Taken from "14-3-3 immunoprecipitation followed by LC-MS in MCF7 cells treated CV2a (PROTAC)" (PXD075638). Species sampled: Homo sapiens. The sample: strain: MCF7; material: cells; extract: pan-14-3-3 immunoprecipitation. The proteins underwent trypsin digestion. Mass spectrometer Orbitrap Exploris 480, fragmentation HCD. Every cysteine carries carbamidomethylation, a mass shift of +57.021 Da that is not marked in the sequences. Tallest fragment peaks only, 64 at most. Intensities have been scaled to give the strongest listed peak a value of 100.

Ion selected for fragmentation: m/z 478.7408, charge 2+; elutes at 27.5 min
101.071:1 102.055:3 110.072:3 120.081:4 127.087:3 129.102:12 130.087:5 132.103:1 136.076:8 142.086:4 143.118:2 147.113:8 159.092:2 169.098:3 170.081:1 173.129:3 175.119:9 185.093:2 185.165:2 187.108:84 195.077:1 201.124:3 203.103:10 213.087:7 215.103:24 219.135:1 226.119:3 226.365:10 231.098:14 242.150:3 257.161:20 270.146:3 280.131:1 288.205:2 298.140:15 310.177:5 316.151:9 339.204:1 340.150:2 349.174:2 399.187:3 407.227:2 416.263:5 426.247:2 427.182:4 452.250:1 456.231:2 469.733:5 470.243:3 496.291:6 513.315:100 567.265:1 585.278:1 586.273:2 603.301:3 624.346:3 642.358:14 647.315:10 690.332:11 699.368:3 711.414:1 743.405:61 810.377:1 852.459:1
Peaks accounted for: 129.102 y1-H2O, 647.315 b6, 136.076 immonium Y, 147.113 y1, 310.177 y2, 469.733 p-H2O 2+, 130.087 y1-NH3, 102.055 immonium E, 407.227 y3, 810.377 b7
Best match: YSEGIPYK (0.50) or anything else (0.50)
Measured neutral mass: 955.467 Da